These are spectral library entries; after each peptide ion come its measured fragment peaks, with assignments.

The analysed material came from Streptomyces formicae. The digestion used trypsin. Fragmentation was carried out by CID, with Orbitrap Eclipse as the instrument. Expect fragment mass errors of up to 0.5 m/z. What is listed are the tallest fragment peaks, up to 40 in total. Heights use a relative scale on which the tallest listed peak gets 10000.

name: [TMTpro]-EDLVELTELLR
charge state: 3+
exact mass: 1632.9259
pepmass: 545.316
#MZ,Intensity,assignment
175.07,1664,y1+
210.05,2096,
288.17,4565,y2+
359.22,2761,
381.25,5762,
401.32,3318,y3+
428.23,2166,y7-H2O++
431.26,2822,
437.26,2317,
445.78,6831,b5++
471.74,1669,
474.25,1703,
486.76,1833,y8++
502.30,8315,b6++
502.90,3164,
509.24,2242,
517.31,2411,
527.32,10000,
528.23,3555,
530.32,6792,y4+
531.30,1919,
533.54,1938,
536.32,3064,
552.86,2046,b7++
608.45,6904,b8-H2O++
617.31,1738,b8++
631.42,8672,y5+
632.39,2444,y5+ M+1
662.40,8018,b3+
663.40,1749,b3+ M+1
673.90,6553,b9++
674.41,2559,
730.43,3901,b10++
730.99,2957,
744.49,3157,y6+
761.44,5913,b4+
855.55,2440,y7-H2O+
873.52,3789,y7+
890.49,6064,b5+
891.52,2024,b5+ M+1
Posterior probability: 99%